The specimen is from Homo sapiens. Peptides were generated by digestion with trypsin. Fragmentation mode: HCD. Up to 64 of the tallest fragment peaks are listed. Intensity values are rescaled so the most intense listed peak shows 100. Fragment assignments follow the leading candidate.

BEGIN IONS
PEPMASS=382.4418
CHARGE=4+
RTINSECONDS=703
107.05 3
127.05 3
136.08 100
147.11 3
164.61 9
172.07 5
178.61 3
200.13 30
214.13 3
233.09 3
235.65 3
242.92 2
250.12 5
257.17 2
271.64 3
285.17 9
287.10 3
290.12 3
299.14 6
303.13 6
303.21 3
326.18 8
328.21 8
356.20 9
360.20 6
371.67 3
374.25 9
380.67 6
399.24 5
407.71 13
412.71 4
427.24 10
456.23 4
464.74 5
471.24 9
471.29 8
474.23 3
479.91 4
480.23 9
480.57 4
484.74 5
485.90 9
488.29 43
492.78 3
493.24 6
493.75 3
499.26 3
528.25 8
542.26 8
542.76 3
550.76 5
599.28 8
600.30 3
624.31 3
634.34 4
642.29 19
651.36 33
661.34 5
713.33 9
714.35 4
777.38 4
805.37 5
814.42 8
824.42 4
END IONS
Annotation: Imm-Y 136.08; y1 147.11; int(GN) 172.07; b4 2+ 178.61; int(GR) 214.13; a3 257.17; b6 2+ 271.64; b3 285.17; int(DGN) 287.10; y2 303.21; y5 2+ 326.18; a4 328.21; b4 356.20; y3 374.25; y6 2+ 407.71; b5 427.24; y7-NH3 2+ 456.23; y8-NH3 2+ 484.74; y13 3+ 485.90; y4 488.29; y8 2+ 493.24; y9 2+ 550.76; b7 599.28; y5 651.36; b8 713.33; y6 814.42
Likeliest peptide: AGRAADGNYYNARK, very high
Mods: none | Calculated mass: 1525.7386 Da | Precursor error: -0.3 ppm | Share of listed intensity explained: 60% | Protein's organism: Homo sapiens | Order not shown by the fragments: G2-R3